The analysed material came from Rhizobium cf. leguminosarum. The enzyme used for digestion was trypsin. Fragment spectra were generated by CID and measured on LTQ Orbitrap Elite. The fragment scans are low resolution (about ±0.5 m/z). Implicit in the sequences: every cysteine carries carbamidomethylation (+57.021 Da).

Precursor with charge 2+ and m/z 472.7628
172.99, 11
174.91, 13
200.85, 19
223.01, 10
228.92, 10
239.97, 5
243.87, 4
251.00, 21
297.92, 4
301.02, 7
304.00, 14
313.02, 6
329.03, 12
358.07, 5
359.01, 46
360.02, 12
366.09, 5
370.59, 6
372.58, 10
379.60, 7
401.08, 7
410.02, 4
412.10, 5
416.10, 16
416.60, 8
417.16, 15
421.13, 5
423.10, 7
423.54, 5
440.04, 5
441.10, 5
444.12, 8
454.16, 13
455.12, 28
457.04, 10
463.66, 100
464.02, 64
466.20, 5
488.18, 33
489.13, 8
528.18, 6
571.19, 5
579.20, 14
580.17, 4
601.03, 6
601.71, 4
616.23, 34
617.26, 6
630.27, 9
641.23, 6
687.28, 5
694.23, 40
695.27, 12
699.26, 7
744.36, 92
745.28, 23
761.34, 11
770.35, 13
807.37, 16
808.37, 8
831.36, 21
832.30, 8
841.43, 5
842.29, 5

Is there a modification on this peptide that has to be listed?
No, there is none to report.

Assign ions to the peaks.
172.99	a(2)+
174.91	y(1)+
239.97	b(3)-H2O+
304.00	y(2)+
329.03	b(4)+
372.58	y(7)++
416.10	y(8)++
417.16	y(3)+
440.04	b(5)-NH3+
457.04	b(5)+
463.66	parent-H2O++
488.18	y(4)+
489.13	y(4)+ M+1
528.18	b(6)+
616.23	y(5)+
617.26	y(5)+ M+1
641.23	b(7)+
687.28	y(6)+
744.36	y(7)+
745.28	y(7)+ M+1
770.35	b(8)+
831.36	y(8)+
832.30	y(8)+ M+1

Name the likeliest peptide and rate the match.
LSGAQALER - almost certain, 99%

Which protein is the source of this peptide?
Histidine ammonia-lyase (hutH, A0A7Y2QZS0, Rhizobium laguerreae), residues 169 to 177 (other genes whose proteins hold it: 1).

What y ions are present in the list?
y1, y2, y3, y4, y5, y6, y7 and y8.